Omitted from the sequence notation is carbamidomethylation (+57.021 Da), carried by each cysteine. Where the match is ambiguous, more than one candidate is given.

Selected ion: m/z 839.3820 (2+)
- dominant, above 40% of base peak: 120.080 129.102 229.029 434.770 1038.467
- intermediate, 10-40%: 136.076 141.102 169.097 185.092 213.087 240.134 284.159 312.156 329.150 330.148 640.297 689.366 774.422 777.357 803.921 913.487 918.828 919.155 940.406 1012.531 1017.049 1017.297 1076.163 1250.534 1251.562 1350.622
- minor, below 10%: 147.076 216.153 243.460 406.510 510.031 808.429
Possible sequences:
1. KESSSEQYVPDVFY (0.60)
Measured neutral mass: 1676.749 Da
What each peak is:
120.080	imm F
136.076	imm Y
240.134	b2-H2O+
312.156	internal-VPD
329.150	y2+
640.297	y5+
1038.467	b9+
1250.534	b11+

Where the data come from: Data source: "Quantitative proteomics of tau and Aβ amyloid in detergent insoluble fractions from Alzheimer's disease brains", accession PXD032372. Source organism: Homo sapiens. Recorded for this sample: material: frontal cortex; clinical group: Alzheimer's disease. Digestion was done with Lys-N. Instrument: Orbitrap Eclipse (fragmentation by HCD).